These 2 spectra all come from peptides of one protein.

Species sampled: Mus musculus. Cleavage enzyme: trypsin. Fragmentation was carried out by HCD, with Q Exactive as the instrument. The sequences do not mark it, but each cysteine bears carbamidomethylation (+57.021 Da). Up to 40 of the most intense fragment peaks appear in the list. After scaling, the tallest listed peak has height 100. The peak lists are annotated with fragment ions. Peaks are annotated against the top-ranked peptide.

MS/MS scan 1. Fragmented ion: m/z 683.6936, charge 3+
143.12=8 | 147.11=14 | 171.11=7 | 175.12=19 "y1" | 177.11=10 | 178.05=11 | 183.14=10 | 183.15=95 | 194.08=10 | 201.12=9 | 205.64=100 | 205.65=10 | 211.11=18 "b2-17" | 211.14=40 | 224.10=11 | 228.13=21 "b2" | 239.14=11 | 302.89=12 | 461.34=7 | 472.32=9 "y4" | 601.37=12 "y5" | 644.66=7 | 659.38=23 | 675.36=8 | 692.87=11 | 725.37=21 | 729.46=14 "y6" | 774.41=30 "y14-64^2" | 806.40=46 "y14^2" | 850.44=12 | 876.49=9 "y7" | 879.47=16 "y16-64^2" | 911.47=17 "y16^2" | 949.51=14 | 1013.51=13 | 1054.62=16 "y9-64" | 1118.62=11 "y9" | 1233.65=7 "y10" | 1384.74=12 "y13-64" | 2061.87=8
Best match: VQPIYGGTN(+0.98)EIM(+15.99)KELIAR [0.98]

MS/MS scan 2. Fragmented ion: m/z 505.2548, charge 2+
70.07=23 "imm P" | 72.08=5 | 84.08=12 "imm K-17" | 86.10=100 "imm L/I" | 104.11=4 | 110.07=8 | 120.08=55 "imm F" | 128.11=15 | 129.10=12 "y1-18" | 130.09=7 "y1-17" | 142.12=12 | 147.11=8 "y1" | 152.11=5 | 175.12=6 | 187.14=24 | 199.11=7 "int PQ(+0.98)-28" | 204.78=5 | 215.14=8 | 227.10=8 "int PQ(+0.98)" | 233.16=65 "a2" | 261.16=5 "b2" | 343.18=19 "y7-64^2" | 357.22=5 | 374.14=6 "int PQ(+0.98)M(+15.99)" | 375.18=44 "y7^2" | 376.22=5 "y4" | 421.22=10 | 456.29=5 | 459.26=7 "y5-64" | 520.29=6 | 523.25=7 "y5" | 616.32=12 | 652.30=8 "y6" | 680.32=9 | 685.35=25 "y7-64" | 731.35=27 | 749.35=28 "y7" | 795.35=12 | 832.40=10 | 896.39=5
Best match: FIPQ(+0.98)M(+15.99)TAGK [0.99]

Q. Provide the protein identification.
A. Long-chain specific acyl-CoA dehydrogenase, mitochondrial (Acadl, P51174).

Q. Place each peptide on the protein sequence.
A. FIPQMTAGK (157-165), VQPIYGGTNEIMKELIAR (407-424).

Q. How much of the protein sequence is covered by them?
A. Of the 430 residues in the protein, the peptides cover 27, or 6%.